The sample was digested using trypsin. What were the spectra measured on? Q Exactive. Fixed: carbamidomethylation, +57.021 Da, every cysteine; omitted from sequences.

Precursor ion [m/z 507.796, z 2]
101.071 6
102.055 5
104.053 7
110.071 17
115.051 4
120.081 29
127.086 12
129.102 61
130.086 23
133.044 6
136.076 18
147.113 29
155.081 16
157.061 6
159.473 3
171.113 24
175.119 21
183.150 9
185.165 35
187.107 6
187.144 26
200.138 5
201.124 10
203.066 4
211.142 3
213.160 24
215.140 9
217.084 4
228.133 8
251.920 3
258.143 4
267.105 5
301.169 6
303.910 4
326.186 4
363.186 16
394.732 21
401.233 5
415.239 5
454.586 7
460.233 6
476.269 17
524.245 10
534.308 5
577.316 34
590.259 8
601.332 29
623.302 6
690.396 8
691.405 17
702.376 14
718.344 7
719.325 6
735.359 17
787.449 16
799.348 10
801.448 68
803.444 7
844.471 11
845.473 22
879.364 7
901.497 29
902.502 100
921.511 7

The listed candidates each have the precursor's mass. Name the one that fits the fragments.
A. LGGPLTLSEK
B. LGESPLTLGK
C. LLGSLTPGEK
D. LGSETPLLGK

The answer is A. b and y ions matched to peaks: 10 for A, 4 for B, 2 for C and 5 for D.

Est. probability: 0.99
Labelled peaks:
- y1-H2O, 129.102
- y5, 577.316
- y1, 147.113
- y9, 901.497
- b2, 171.113
- y1-NH3, 130.086
- y4, 476.269
- y7, 787.449
- y3, 363.186
- y8, 844.471
- y6, 690.396
- b3, 228.133
- a3, 200.138
- imm(E), 102.055
- y2-H2O, 258.143